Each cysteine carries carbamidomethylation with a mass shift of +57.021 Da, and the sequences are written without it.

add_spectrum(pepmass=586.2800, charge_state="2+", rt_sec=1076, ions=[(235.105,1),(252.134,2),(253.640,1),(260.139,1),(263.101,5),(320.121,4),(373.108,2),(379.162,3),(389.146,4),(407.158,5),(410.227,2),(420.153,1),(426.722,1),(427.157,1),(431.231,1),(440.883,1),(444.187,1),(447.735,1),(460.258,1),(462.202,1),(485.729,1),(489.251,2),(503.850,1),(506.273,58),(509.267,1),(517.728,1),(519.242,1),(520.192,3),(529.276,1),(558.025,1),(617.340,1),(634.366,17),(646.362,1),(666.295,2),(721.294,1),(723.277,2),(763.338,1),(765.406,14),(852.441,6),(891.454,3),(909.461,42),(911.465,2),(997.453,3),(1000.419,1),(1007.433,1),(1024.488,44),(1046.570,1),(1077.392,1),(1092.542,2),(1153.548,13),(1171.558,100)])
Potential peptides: {"FDGSMKPYAR": "almost certain"}
Mods: none
Chemical formula: C52H78N14O15S
Precursor mass error: -3.2 ppm
Share of listed intensity explained: 86%
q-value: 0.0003
Protein: TonB-linked outer membrane protein, SusC/RagA family (SAMN05444388_10231, A0A1M5IDF3)
Organism: Flavobacterium johnsoniae
Measured neutral mass: 1170.545 Da
Peptide ends: one end was not made by the enzyme
Residues whose order the peaks leave open: Y8-A9
What each peak is:
235.11 a2
263.10 b2
320.12 b3
379.16 a4
389.15 b4-H2O
407.16 b4
426.72 y7++
460.26 internal-KPYA
489.25 y4-NH3
506.27 y4
520.19 b5-H2O
617.34 y5-NH3
634.37 y5
666.30 b6
763.34 b7
765.41 y6
852.44 y7
891.45 y8-H2O
909.46 y8
997.45 b9
1024.49 y9
1171.56 precursor

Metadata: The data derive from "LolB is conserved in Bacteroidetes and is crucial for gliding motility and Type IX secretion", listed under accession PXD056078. The origin of the sample is Flavobacterium johnsoniae. Protease for the digest: trypsin. MS/MS acquired on timsTOF Pro.